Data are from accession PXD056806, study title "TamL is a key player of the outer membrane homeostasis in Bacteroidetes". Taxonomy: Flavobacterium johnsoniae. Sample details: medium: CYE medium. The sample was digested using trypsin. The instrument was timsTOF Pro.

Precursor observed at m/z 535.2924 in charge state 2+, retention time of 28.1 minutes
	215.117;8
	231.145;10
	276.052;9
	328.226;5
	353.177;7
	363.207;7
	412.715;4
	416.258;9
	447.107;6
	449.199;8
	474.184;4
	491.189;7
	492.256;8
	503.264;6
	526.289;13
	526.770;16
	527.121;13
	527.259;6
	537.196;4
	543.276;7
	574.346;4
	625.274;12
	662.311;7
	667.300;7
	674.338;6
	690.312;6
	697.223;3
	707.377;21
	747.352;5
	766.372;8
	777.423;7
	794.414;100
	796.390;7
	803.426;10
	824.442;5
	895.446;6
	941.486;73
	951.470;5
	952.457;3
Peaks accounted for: 363.21 -> b3; 412.72 -> b7^2; 416.26 -> y4; 526.29 -> parent-H2O^2; 526.77 -> parent-NH3^2; 707.38 -> y6; 794.41 -> y7; 824.44 -> b7; 941.49 -> y8
Call: KFSYQLGAR - 0.99
Modified residues: none
Chemical formula: C49H76N14O13
Monoisotopic mass: 1068.5716 Da
Error: -1.3 ppm
Cleavages seen: 5 of 8
Neutral mass: 1068.570 Da
Order not shown by the fragments: Y4-Q5, L6-G7, A8-R9